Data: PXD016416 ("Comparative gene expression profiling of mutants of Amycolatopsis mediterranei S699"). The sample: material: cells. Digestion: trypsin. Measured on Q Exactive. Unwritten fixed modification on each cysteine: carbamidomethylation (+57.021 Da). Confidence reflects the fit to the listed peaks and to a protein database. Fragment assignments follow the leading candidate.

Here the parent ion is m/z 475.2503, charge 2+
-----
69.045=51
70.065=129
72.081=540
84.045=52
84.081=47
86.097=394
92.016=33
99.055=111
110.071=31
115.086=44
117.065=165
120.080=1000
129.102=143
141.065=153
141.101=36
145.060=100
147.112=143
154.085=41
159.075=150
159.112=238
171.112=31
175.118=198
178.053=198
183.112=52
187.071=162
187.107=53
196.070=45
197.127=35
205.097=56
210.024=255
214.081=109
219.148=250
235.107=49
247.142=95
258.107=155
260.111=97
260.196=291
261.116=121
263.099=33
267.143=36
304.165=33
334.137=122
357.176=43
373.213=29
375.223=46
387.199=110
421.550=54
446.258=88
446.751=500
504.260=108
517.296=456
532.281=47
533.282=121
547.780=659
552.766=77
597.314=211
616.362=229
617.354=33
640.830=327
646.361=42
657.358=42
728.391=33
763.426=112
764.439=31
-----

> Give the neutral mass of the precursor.
Taking the proton mass 1.00728 off the m/z and then multiplying by 2 gives 948.486 Da.

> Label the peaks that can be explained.
72.081 is imm. V, 84.081 is imm. K-NH3, 86.097 is imm. L/I, 120.080 is imm. F, 129.102 is y1-H2O, 147.112 is y1, 159.075 is a2, 187.071 is b2, 258.107 is int(AAD), 260.196 is y2, 334.137 is b3, 357.176 is int(VAAD), 373.213 is y7-H2O 2+, 375.223 is y3, 446.258 is y4, 517.296 is y5, 616.362 is y6, 763.426 is y7

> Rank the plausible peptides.
ADFVAADLK (probable)